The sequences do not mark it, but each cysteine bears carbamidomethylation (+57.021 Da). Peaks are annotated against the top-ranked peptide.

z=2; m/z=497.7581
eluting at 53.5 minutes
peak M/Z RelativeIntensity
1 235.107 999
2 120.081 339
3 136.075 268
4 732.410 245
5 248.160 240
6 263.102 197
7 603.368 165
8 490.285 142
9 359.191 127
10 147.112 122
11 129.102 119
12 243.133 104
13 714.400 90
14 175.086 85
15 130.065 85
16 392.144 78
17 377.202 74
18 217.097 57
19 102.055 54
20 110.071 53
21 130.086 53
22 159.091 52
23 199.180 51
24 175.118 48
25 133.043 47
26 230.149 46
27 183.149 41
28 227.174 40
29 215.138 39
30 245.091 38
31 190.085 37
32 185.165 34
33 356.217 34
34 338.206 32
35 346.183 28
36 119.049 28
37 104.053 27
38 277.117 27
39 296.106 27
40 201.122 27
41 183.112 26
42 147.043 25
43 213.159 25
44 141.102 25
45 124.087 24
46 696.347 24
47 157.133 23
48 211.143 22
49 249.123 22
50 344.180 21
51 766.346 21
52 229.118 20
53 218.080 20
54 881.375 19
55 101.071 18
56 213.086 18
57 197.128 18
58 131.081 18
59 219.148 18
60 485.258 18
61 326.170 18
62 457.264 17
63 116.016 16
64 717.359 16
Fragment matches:
235.107  a2
120.081  F immonium
732.410  y6
248.160  y2
263.102  b2
603.368  y5
490.285  y4
359.191  y3-H2O
147.112  y1
129.102  y1-H2O
243.133  int. EL
714.400  y6-H2O
392.144  b3
377.202  y3
102.055  E immonium
130.086  y1-NH3
199.180  int. LL-CO
230.149  y2-H2O
227.174  int. LL
215.138  int. EL-CO
245.091  b2-H2O
356.217  int. ELL
338.206  int. ELL-H2O
277.117  int. FE
249.123  int. FE-CO
344.180  int. LET
485.258  int. ELLE
326.170  int. LET-H2O
457.264  int. LLET
First choice: DFELLETK (prob. 0.99)
Formula: C45H71N9O16 | Calculated mass: 993.5019 Da | Precursor mass error: -0.2 ppm | Intensity explained: 73% | Backbone bonds with an ion: 6 of 7 | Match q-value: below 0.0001 | Observed mass: 993.502 Da

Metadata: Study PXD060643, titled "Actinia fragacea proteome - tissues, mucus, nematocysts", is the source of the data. The sample was taken from Actinia fragacea. The digest was prepared with trypsin. Spectrometer: Q Exactive HF.